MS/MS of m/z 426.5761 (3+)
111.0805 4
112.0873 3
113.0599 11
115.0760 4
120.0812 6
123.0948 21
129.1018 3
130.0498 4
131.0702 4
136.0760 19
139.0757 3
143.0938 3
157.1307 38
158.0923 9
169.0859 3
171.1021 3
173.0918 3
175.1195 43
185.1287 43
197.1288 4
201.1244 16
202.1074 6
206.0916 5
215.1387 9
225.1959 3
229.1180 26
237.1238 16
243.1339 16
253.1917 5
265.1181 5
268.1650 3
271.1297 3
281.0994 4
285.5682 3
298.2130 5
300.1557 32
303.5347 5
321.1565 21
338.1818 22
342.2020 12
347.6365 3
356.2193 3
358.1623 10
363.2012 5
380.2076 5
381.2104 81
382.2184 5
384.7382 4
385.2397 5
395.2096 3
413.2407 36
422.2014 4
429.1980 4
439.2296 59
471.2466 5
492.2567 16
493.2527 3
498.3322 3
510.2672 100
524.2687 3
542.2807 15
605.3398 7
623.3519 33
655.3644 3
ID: LALDLEIATYR (prob. 80%); alternatively LALDIEIATYR (prob. 20%)
Measured neutral mass: 1276.706 Da
Identified fragments (top candidate):
y1 175.1195
y2 338.1818
y3 439.2296
y4 510.2672
y5 623.3519
b2 185.1287
b3 298.2130
b4 413.2407
b6 655.3644
y1-NH3 158.0923
y2-NH3 321.1565
y3-NH3 422.2014
y4-H2O 492.2567
y5-H2O 605.3398
a2 157.1307
AT internal 173.0918
LD-CO internal 201.1244
LE-CO internal 215.1387
LD internal 229.1180
TY-CO internal 237.1238
LE internal 243.1339
TY internal 265.1181
ALD internal 300.1557
LDL internal 342.2020
LEI internal 356.2193
DLE internal 358.1623
LDLE internal 471.2466
immonium R-NH3 112.0873
immonium Y 136.0760

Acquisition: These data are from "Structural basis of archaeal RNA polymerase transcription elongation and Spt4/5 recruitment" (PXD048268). The sample analysed here came from Pyrococcus furiosus. Experimental condition: material: His-tag affinity eluate from cell lysate; genotype: His-tagged rpoD (RNA polymerase subunit D); treatment: pulldown bait: His-tagged RNA polymerase; time: 12 hours growth; medium: half-strength SME with yeast extract, peptone, pyruvate; setting: 95 °C, anaerobic. Proteolysis was carried out with trypsin. The instrument used was Q Exactive HF.